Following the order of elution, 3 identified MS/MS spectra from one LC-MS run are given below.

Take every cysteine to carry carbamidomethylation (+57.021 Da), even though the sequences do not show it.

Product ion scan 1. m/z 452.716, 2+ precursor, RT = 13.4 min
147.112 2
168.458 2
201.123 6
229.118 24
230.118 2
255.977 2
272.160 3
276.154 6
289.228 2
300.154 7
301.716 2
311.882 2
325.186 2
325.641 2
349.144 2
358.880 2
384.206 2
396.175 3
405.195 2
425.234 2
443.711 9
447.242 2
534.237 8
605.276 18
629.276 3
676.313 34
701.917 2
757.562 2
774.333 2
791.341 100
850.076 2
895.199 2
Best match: IDAAEEEK, 0.99
Intensity explained: 87%
What each peak is:
791.341	y7
676.313	y6
229.118	b2
605.276	y5
443.711	precursor-18^2
534.237	y4
300.154	b3
201.123	a2
276.154	y2
396.175	y7^2
629.276	b6
272.160	a3
405.195	y3
147.112	y1

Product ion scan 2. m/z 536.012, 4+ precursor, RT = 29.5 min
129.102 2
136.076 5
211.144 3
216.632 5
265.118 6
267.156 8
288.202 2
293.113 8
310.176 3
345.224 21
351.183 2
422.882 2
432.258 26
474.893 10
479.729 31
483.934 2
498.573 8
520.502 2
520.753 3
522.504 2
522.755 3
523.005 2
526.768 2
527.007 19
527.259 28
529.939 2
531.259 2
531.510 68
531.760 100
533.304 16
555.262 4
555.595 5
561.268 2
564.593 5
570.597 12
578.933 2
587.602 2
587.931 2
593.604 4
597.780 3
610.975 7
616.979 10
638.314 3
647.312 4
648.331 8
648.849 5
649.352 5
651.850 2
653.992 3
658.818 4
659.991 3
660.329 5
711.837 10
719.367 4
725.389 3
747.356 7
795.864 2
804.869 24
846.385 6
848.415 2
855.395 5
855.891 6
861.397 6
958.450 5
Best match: YENELALHHSVEADTSGLR, 0.99
Intensity explained: 70%
What each peak is:
531.760	precursor-17^4
531.510	precursor-18^4
432.258	y4
804.869	b14^2
345.224	y3
533.304	y5
570.597	b15^3
711.837	b12^2
616.979	y17^3
474.893	b12^3
648.331	y6
267.156	y5^2
498.573	b13^3
293.113	b2
747.356	b13^2
855.891	b15^2+i
846.385	b15-18^2
265.118	a2
855.395	b15^2
136.076	Y immonium
216.632	y4^2
660.329	y18^3+i
719.367	y7
647.312	b11^2
597.780	b10^2
638.314	b11-18^2
659.991	y18^3
351.183	y7-18^2
848.415	y8
288.202	y2
795.864	b14-18^2

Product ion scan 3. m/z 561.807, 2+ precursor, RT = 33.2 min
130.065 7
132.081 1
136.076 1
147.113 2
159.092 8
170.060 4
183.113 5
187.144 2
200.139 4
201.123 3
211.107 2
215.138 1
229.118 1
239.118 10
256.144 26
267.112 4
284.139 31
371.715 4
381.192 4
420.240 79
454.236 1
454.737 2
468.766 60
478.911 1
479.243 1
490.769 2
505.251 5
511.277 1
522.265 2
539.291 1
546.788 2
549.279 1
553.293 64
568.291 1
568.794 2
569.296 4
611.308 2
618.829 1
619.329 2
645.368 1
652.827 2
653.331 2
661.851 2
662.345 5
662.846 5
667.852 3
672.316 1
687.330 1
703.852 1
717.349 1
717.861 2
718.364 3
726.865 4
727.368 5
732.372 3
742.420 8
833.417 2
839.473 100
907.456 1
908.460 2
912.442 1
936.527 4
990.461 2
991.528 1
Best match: WPPPQLAASR, 0.90
Intensity explained: 75%
What each peak is:
839.473	y8
420.240	y8^2
553.293	precursor-17^2
468.766	y9^2
284.139	b2
256.144	a2
742.420	y7
159.092	W immonium
381.192	b3
936.527	y9
371.715	y7^2
645.368	y6

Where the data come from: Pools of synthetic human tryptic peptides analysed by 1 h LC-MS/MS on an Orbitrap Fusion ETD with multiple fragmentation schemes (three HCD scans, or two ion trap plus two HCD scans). Sample conditions: run type: standard. The experiment used HCD for fragmentation. Source: synthetic peptides.